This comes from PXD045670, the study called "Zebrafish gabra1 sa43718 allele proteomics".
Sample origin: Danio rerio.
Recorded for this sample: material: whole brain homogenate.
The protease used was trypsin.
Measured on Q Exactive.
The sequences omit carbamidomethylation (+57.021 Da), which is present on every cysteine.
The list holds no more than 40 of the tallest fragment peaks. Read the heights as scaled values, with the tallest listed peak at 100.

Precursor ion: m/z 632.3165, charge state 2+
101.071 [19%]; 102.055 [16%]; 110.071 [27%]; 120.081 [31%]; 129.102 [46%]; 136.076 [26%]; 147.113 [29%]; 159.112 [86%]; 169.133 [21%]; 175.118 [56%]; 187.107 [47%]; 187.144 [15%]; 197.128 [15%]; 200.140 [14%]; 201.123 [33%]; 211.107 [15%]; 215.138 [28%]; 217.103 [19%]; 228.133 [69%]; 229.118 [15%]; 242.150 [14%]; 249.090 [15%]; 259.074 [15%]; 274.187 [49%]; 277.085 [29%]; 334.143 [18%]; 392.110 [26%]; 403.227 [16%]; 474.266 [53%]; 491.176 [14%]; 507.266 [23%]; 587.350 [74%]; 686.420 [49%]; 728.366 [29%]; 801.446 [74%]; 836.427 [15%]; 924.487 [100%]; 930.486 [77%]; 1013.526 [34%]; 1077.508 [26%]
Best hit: SVM[Oxidation]EDVIAEVR
Estimated probability: 99%
Modifications: oxidation on M3; Chemical formula: C52H90N14O20S; Monoisotopic mass: 1262.6177 Da; Mass error: +0.6 ppm; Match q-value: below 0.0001; Species: Danio rerio; Observed mass: 1262.618 Da; Residues whose order the peaks leave open: S1-V2
Fragment ions:
101.071 [19%] none; 102.055 [16%] immonium E; 110.071 [27%] none; 120.081 [31%] none; 129.102 [46%] none; 136.076 [26%] none; 147.113 [29%] none; 159.112 [86%] a2; 169.133 [21%] none; 175.118 [56%] y1; 187.107 [47%] b2; 187.144 [15%] none; 197.128 [15%] none; 200.140 [14%] none; 201.123 [33%] internal-EV-CO; 211.107 [15%] internal-EV-H2O; 215.138 [28%] none; 217.103 [19%] none; 228.133 [69%] none; 229.118 [15%] internal-EV; 242.150 [14%] none; 249.090 [15%] internal-M[Oxidation]E-CO; 259.074 [15%] internal-M[Oxidation]E-H2O; 274.187 [49%] y2; 277.085 [29%] internal-M[Oxidation]E; 334.143 [18%] b3; 392.110 [26%] internal-M[Oxidation]ED; 403.227 [16%] y3; 474.266 [53%] y4; 491.176 [14%] internal-VM[Oxidation]ED; 507.266 [23%] none; 587.350 [74%] y5; 686.420 [49%] y6; 728.366 [29%] none; 801.446 [74%] y7; 836.427 [15%] none; 924.487 [100%] none; 930.486 [77%] y8; 1013.526 [34%] y9-CH4SO; 1077.508 [26%] none